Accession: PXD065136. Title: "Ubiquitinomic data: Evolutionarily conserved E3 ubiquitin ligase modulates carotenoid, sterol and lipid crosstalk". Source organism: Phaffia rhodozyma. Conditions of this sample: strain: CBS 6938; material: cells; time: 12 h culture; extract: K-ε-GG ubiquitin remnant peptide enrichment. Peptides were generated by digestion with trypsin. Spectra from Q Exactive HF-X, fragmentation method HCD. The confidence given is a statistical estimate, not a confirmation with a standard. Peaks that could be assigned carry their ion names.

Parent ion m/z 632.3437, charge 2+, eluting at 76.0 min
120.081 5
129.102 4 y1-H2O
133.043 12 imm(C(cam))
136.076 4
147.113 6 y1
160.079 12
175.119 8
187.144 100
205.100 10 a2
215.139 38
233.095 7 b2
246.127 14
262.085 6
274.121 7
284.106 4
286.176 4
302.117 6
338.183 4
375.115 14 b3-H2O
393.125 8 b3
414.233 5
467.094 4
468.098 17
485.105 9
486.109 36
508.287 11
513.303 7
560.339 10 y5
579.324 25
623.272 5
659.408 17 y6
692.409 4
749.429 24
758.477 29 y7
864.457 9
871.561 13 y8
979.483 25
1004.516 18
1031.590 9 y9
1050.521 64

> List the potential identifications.
MTC[+57.0215]IVVSNLVK (prob. 99%)

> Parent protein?
Mrna export factor elf1 (A0A0F7SXJ0), residues 262 to 272.

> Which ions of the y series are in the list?
y1, y5, y6, y7, y8 and y9.

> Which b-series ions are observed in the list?
b2 and b3.

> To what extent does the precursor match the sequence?
Calculated m/z: 632.3436; error: +0.1 ppm.